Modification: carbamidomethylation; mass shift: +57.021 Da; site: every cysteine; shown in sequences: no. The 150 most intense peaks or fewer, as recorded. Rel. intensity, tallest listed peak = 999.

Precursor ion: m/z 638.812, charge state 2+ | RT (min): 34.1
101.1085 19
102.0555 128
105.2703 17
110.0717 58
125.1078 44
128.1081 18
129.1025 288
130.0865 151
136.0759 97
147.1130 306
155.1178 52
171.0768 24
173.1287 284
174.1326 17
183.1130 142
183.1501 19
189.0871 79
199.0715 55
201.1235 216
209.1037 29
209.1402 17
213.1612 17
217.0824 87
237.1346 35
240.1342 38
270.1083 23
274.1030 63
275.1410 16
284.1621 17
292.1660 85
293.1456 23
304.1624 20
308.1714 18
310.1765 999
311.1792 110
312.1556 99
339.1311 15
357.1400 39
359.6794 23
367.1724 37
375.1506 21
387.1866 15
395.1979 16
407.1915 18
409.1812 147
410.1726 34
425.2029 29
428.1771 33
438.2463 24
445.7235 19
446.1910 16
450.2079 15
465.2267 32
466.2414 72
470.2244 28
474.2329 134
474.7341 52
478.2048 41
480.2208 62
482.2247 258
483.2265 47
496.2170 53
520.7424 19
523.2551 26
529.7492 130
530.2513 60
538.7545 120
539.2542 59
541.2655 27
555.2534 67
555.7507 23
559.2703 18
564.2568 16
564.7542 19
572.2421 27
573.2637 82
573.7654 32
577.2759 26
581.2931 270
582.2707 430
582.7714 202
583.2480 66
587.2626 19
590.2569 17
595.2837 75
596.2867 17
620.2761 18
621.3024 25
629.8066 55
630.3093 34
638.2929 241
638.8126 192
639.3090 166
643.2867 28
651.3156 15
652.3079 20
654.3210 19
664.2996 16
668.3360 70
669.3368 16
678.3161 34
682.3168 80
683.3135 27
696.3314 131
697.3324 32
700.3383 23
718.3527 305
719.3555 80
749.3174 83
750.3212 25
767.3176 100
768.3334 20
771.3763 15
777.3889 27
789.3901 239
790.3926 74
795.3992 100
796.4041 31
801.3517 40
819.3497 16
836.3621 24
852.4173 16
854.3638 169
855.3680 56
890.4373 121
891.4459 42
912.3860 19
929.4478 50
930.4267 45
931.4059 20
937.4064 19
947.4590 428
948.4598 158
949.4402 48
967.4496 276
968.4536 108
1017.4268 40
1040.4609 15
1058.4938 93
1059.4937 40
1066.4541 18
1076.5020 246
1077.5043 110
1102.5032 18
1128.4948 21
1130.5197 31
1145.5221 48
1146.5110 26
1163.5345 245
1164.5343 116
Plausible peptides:
1. LSEGTAHVGDYK [confident, 99%]
PTMs: none
Calculated mass: 1275.6095 Da
Matched intensity: 80%
Backbone bonds with an ion: 11 of 11
Taxon: Segatella baroniae
Order taken from the database: none
Peak annotations: 147.1130 (y1); 310.1765 (y2); 425.2029 (y3); 482.2247 (y4); 581.2931 (y5); 718.3527 (y6); 359.6794 (y6++); 789.3901 (y7); 395.1979 (y7++); 890.4373 (y8); 445.7235 (y8++); 947.4590 (y9); 474.2329 (y9++); 1076.5020 (y10); 538.7545 (y10++); 1163.5345 (y11); 582.2707 (y11++); 201.1235 (b2); 387.1866 (b4); 559.2703 (b6); 696.3314 (b7); 795.3992 (b8); 852.4173 (b9); 967.4496 (b10); 1130.5197 (b11); 129.1025 (y1-H2O); 130.0865 (y1-NH3); 292.1660 (y2-H2O); 407.1915 (y3-H2O); 700.3383 (y6-H2O); 771.3763 (y7-H2O); 929.4478 (y9-H2O); 930.4267 (y9-NH3); 465.2267 (y9-H2O++); 1058.4938 (y10-H2O); 529.7492 (y10-H2O++); 1145.5221 (y11-H2O); 1146.5110 (y11-NH3); 573.2637 (y11-H2O++); 183.1130 (b2-H2O); 312.1556 (b3-H2O); 470.2244 (b5-H2O); 541.2655 (b6-H2O); 678.3161 (b7-H2O); 777.3889 (b8-H2O); 949.4402 (b10-H2O); 173.1287 (a2); 668.3360 (a7); 629.8066 (prec-H2O++); 638.8126 (prec++); 189.0871 (int SE-CO); 199.0715 (int SE-H2O); 209.1037 (int AH); 209.1402 (int HV-CO); 217.0824 (int SE); 237.1346 (int HV); 274.1030 (int SEG); 308.1714 (int AHV); 367.1724 (int GTAH); 375.1506 (int SEGT); 409.1812 (int HVGD); 101.1085 (imm K); 102.0555 (imm E); 110.0717 (imm H); 136.0759 (imm Y); 174.1326 (a2 M+1); 311.1792 (y2 M+1); 474.7341 (y9++ M+1); 483.2265 (y4 M+1); 530.2513 (y10-H2O++ M+1); 539.2542 (y10++ M+1); 573.7654 (y11-H2O++ M+1); 582.7714 (y11++ M+1); 630.3093 (prec-H2O++ M+1); 639.3090 (prec++ M+1); 669.3368 (a7 M+1); 697.3324 (b7 M+1); 719.3555 (y6 M+1); 790.3926 (y7 M+1); 796.4041 (b8 M+1); 891.4459 (y8 M+1); 948.4598 (y9 M+1); 968.4536 (b10 M+1); 1059.4937 (y10-H2O M+1); 1077.5043 (y10 M+1); 1164.5343 (y11 M+1)

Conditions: Material from Segatella baroniae B14 was analysed. The sample: strain: B14; material: cells; medium: M2-B. The protease here was trypsin. Spectra were acquired by HCD fragmentation; the instrument was Q Exactive HF.